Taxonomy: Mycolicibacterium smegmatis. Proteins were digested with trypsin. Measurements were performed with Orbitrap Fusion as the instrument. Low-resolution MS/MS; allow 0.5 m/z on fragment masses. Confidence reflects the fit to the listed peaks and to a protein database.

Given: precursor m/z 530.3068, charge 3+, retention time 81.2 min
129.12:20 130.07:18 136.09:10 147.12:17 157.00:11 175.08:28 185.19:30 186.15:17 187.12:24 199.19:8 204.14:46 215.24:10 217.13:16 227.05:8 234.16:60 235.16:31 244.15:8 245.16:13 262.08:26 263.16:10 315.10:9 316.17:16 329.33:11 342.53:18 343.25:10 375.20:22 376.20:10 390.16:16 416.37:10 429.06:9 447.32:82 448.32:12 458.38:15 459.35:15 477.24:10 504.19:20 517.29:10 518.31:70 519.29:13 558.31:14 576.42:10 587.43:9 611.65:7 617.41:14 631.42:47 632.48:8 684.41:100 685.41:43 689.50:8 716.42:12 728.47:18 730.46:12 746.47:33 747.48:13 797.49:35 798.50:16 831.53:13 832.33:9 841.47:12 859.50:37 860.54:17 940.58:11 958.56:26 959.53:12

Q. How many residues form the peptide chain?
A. 16 residues long.

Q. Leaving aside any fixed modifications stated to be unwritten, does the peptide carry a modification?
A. No reportable modification.

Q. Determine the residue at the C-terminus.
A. K (lysine).

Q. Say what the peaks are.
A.
147.12	y1
204.14	y2
390.16	y4
447.32	y5
518.31	y6
631.42	y7
477.24	b4
576.42	b5
689.50	b6
746.47	b7
859.50	b8
958.56	b9
129.12	y1-H2O
187.12	y2-NH3
558.31	b5-H2O
728.47	b7-H2O
940.58	b9-H2O
684.41	b14-H2O++
316.17	y3-NH3 or y7++
730.46	y8 or y15++
448.32	y5 13C
519.29	y6 13C
632.48	y7 13C
747.48	b7 13C
860.54	b8 13C
959.53	b9 13C

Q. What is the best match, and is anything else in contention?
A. ELPHVLGIVLAGGEGK
Confidence: secure

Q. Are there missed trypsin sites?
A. Missed cleavages: none.

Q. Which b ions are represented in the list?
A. b4, b5, b6, b7, b8 and b9.